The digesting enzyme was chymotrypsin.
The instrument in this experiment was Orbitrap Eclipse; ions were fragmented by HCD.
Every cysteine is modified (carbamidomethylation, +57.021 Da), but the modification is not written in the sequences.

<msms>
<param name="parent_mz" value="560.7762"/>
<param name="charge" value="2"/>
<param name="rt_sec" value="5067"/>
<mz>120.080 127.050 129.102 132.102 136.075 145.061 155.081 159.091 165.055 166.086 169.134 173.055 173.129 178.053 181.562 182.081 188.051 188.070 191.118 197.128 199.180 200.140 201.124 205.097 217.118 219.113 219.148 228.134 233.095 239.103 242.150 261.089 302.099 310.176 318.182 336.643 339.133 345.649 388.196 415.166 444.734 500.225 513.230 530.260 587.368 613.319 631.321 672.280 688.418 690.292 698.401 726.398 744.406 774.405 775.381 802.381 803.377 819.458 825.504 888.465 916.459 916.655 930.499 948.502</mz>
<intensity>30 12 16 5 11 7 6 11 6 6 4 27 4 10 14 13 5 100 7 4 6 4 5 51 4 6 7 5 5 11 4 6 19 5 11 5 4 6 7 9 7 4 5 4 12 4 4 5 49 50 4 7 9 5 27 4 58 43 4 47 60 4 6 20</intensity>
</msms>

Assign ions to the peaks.
205.097  y(1)
318.182  y(2)
587.368  y(4)
688.418  y(5)
819.458  y(6)
948.502  y(7)
173.055  b(2)
302.099  b(3)
690.292  b(6)
345.649  b(6)^2+
803.377  b(7)
916.459  b(8)
930.499  y(7)-H2O
672.280  b(6)-H2O
336.643  b(6)-H2O^2+
145.061  a(2)
775.381  a(7)
888.465  a(8)
233.095  internal-MT
261.089  internal-EM
159.091  imm(W)

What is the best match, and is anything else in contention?
GDEMTRIIW
Probability: 99%

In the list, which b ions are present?
b2, b3, b6, b7 and b8.

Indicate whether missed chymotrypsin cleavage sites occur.
Zero missed sites.